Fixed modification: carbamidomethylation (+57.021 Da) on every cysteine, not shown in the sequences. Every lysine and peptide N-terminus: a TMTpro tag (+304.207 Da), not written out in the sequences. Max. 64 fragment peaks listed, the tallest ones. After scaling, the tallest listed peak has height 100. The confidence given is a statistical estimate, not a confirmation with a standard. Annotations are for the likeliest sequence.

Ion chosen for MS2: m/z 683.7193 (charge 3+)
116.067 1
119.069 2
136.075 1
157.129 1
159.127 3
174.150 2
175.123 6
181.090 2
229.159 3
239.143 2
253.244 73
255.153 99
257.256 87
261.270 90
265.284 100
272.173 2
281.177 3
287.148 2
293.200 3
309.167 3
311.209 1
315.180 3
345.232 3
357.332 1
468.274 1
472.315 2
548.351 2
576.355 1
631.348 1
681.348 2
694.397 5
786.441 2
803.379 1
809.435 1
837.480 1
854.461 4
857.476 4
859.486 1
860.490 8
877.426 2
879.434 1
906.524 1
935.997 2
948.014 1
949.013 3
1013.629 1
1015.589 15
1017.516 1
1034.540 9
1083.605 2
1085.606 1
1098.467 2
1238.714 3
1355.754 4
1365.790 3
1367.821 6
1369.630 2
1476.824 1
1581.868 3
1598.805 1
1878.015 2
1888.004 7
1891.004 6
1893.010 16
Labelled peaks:
Y immonium 136.075
b1 468.274
y3 694.397
y4 809.435
b3 1015.589
y6-NH3 1017.516
y6 1034.540
b6 1355.754
y8 1581.868
b8 1598.805
Match: YKDPQDENK (90%)
Mods: only the fixed ones
Formula: C72[13C]21H148N16[15N]6O28
Calculated mass: 2048.1360 Da
Order taken from the database: K2-D3, P4-Q5, E7-N8

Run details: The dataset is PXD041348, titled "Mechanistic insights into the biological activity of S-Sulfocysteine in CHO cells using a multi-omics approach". Organism of origin: Cricetulus griseus. The sample: run type: fraction series; strain: CHO-K1 GS; material: cells; extract: tryptic peptides, high pH reversed-phase fraction; fraction: fraction 3. Protease for the digest: trypsin. MS used: timsTOF Pro.